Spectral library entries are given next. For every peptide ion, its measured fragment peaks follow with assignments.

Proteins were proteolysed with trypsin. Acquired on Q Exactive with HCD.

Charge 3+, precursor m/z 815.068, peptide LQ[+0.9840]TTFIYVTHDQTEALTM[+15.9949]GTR
[175.119, 17] y1+
[183.149, 55]
[185.092, 18]
[211.144, 56]
[215.139, 100] a2+
[243.134, 92] b2+
[282.181, 58]
[332.161, 27]
[344.181, 17] b3+
[353.218, 19]
[581.271, 20] y5+
[688.317, 22] y12++
[738.840, 23] y13++
[765.392, 17] y7+
[782.920, 16]
[837.908, 17] y15-CH4SO++
[838.409, 19] y15-CH4SO++ isotope
[858.469, 27]
[869.907, 27] y15++
[870.408, 34] y15++ isotope
[894.442, 22] y8+
[926.448, 23] y16++
[973.495, 42]
[999.983, 16] y17++
[1000.484, 24] y17++ isotope
[1069.033, 16] y19-CH4SO++
[1072.564, 28]
[1101.031, 17] y19++
[1101.533, 28] y19++ isotope
[1174.570, 25] y11-CH4SO+
[1212.622, 30]
[1238.568, 27] y11+
[1276.621, 27]
[1283.661, 21]
[1347.658, 23]
[1354.698, 25]
[1375.629, 20] y12+
[1412.677, 21] y13-CH4SO+
[1418.694, 26]
[1476.675, 24] y13+
Reliability: probable

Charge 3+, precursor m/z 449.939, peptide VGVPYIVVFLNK
[115.087, 17]
[120.081, 84] imm. F
[129.102, 84] a2+
[130.086, 14] y1-NH3+
[136.076, 49] imm. Y
[147.113, 36] y1+
[157.097, 12] b2+
[171.149, 38] int(VV-CO)
[185.165, 14]
[199.144, 26] int(VV)
[209.092, 16]
[219.149, 22] int(VF-CO)
[226.118, 25]
[233.128, 85] int(PY-CO)
[233.165, 22]
[243.145, 14] y2-H2O+
[244.129, 28] y2-NH3+
[247.144, 30] int(VF)
[254.150, 11] int(GVP)
[256.165, 13] b3+
[261.123, 100] int(PY)
[261.155, 93] y2+
[278.149, 14]
[346.212, 21] int(VVF)
[353.217, 11] b4+
[360.193, 12] int(VPY)
[360.228, 10] y6++
[374.207, 46] int(PYI)
[374.239, 45] y3+
[389.219, 10]
[417.213, 34] int(GVPY)
[473.276, 14] int(VPYI)
[488.286, 30] a5+
[516.281, 31] b5+
[521.308, 67] y4+
[530.297, 26]
[601.370, 15] a6+
[620.376, 53] y5+
[629.365, 24] b6+
[719.445, 26] y6+
Reliability: confident

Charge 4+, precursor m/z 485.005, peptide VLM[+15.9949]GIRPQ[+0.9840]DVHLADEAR
[136.076, 20]
[147.113, 27]
[158.069, 12]
[166.061, 12]
[173.128, 11]
[175.119, 29] y1+
[180.102, 14]
[185.165, 82] a2+
[186.124, 35]
[199.180, 15]
[213.160, 54] b2+
[237.134, 28] int(VH)
[246.156, 45] y2+
[251.150, 14] int(HL)
[312.228, 22]
[375.198, 32] y3+
[406.206, 46] y7++
[437.226, 12]
[455.741, 41] y8++
[490.226, 22] y4+
[526.253, 11]
[526.608, 12] y14+++
[550.796, 13]
[554.286, 24]
[561.263, 97] y5+
[575.619, 23] y15+++
[582.795, 12]
[591.979, 20]
[613.311, 18] y16+++
[668.337, 16]
[670.862, 11]
[674.346, 100] y6+
[751.374, 27]
[758.477, 28]
[815.370, 35]
[850.440, 14]
[864.458, 20]
[914.440, 27]
[928.454, 22]
[1027.523, 19] b9+
Reliability: probable